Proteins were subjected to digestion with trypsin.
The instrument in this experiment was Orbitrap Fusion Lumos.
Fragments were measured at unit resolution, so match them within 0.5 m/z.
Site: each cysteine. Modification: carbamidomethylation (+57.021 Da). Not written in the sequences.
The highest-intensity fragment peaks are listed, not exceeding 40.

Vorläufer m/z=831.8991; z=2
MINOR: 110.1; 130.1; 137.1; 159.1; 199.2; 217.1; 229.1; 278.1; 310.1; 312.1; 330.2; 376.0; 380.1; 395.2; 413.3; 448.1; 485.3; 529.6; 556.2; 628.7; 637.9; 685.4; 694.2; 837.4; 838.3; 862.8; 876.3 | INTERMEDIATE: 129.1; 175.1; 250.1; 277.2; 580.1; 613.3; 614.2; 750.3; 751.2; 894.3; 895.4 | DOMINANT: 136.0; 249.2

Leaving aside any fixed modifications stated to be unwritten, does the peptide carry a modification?
Nope.

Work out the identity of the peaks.
110.1 H immonium | 175.1 y1+ | 249.2 a2+ | 277.2 b2+ | 485.3 y3+ | 556.2 y4+ | 613.3 y5+ | 750.3 y6+ | 751.2 b6-H2O+ | 837.4 y7+ | 876.3 y8-H2O+ | 894.3 y8+ | 895.4 b8-H2O+

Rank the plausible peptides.
1. YIIDTYGSHGAFYR - high

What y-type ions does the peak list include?
y1, y3, y4, y5, y6, y7 and y8.

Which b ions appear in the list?
b2.

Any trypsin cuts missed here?
Zero.